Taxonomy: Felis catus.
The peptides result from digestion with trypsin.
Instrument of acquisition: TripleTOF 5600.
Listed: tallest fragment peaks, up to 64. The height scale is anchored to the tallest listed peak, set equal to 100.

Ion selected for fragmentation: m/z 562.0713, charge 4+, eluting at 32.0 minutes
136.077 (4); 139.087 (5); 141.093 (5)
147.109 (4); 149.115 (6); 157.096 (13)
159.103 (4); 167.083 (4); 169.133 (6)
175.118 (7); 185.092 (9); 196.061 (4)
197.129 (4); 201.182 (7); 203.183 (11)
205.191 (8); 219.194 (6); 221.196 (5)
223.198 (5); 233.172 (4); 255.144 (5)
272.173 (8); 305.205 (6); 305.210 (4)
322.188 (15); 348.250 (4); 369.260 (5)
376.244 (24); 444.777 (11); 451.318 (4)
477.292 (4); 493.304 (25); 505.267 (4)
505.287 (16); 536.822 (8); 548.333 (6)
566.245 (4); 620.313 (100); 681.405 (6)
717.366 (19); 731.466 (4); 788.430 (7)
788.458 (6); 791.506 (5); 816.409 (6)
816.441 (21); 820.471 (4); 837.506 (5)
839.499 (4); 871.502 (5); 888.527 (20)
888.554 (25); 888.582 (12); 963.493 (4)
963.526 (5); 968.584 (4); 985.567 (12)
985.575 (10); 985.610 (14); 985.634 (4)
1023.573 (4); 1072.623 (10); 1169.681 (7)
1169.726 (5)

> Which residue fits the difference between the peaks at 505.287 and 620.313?
Here the gap is 115.026, a match for aspartate (D) with its residue mass of 115.027.

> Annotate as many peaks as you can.
175.12 y1 | 272.17 y2 | 791.51 y4 | 888.55 y5 | 444.78 y5^2 | 985.61 y6 | 493.30 y6^2 | 1072.62 y7 | 536.82 y7^2 | 1169.68 y8 | 477.29 y10^3 | 376.24 b1 | 505.29 b2 | 620.31 b3 | 717.37 b4 | 816.44 b5 | 963.49 b6 | 255.14 y2-NH3 | 968.58 y6-NH3 | 348.25 a1 | 157.10 internal-PS-CO | 169.13 internal-PV-CO | 185.09 internal-PS | 197.13 internal-PV | 305.21 tag ion

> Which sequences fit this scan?
(+304.21)-AEDPVFLPSPPSK(+304.21)PR
Match confidence: 0.99

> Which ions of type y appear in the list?
y1, y2, y4, y5, y6, y7, y8 and y10.